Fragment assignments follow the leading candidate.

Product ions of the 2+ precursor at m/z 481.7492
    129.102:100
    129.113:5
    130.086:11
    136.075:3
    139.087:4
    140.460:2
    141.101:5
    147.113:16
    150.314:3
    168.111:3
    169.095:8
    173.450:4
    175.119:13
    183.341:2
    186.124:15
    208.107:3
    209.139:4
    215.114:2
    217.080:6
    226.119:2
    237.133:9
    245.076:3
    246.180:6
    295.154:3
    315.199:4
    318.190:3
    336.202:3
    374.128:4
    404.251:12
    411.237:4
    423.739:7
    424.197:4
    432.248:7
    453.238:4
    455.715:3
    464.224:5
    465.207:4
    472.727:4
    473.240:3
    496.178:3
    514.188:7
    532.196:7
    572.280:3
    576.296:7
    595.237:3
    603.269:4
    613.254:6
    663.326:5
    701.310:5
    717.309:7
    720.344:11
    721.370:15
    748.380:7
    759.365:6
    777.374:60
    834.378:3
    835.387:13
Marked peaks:
y1-H2O: 129.102
y9: 777.374
y1: 147.113
b2: 186.124
y4: 404.251
y1-NH3: 130.086
y8: 720.344
b2-NH3: 169.095
b9: 717.309
y6: 576.296
y2: 246.180
y9-H2O: 759.365
y7: 663.326
y10++: 453.238
p-NH3++: 473.240
b2-H2O: 168.111
b3-NH3: 226.119
Candidate sequences:
1. GKGGSGDSAVK	firm, 99%
Mass error: +1.0 ppm | Explained intensity: 58% | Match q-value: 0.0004 | Neutral mass: 961.484 Da

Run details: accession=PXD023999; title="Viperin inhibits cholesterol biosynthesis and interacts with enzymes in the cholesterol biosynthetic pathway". This sample is of Homo sapiens origin. Experimental condition: strain: HEK293T; material: cells; genotype: 3x-FLAG-viperin overexpression; treatment: anti-FLAG pull-down; extract: anti-FLAG immunoprecipitation. Cleaved with trypsin. The instrument in this experiment was Orbitrap Fusion; ions were fragmented by HCD.